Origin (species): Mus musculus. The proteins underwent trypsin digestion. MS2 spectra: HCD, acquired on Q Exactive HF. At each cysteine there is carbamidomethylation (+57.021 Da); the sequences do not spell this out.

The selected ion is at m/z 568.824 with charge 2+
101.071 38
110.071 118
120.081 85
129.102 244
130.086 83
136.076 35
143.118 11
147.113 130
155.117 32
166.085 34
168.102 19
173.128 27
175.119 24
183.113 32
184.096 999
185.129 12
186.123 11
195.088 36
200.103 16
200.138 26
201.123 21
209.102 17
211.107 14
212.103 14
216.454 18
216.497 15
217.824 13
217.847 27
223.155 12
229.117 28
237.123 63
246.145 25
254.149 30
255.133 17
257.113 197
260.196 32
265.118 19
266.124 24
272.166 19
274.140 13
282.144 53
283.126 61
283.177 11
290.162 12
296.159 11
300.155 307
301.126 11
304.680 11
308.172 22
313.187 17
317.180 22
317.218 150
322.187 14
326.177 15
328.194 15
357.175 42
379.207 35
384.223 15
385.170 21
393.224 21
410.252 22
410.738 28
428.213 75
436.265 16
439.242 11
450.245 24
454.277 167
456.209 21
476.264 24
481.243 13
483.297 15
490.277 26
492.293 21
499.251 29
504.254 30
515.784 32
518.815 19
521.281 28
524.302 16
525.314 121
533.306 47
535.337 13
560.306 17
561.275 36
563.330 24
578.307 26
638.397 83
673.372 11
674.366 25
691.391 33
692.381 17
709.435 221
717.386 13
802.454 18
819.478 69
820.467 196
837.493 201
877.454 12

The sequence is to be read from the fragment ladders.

Given a precursor m/z of 568.824 and a charge of 2+, the neutral mass equals 1135.633 Da.

Reading the y ions from the C-terminus, with water plus a proton (19.018) as the start:
y1 147.113: +128.095 = K
y2 260.196: +113.083 = L/I
y3 317.218: +57.022 = G
y4 454.277: +137.059 = H
y5 525.314: +71.037 = A
y6 638.397: +113.083 = L/I
y7 709.435: +71.038 = A
y8 837.493: +128.058 = Q
MH+ minus the last y ion: 299.15 = a gap consistent with L/I + W

b ladder, read from the N-terminal end, beginning with a proton (1.007):
b2 300.155: +299.148 = a gap consistent with L/I + W
b3 428.213: +128.058 = Q
b4 499.251: +71.038 = A
b? 877.454: +378.203 = residues left unassigned
Subtract the last b ion from the whole peptide (MH+, less water): 241.18 = a gap consistent with K + L/I

Combined: (299.148 Da)QALAHGLK. These steps give only the mass of each gap. Each L may be isoleucine.

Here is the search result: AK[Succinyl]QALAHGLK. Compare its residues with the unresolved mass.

299.148 Da is AK[Succinyl], whose residues add up to 299.148.
Whole peptide: calculated 1135.635 Da, measured 1135.633.

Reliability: 90%
Peak labels:
immonium Q 101.07
immonium H 110.07
y1-H2O+ 129.10
y1-NH3+ 130.09
y1+ 147.11
internal AL 185.13
internal HG 195.09
internal QA 200.10
internal AH 209.10
y2+ 260.20
internal AHG 266.12
b2-H2O+ 282.14
b2-NH3+ 283.13
b2+ 300.16
internal HGL 308.17
internal QAL 313.19
y3+ 317.22
internal LAH 322.19
internal K[Succinyl]Q 357.18
internal LAHG 379.21
internal QALA 384.22
internal ALAH 393.22
y8-NH3++ 410.74
b3+ 428.21
y4-H2O+ 436.27
y4+ 454.28
b4-H2O+ 481.24
b4+ 499.25
y5+ 525.31
y9++ 533.31
parent-NH3++ 560.31
y6+ 638.40
y7+ 709.44
y8-NH3+ 820.47
y8+ 837.49
b8+ 877.45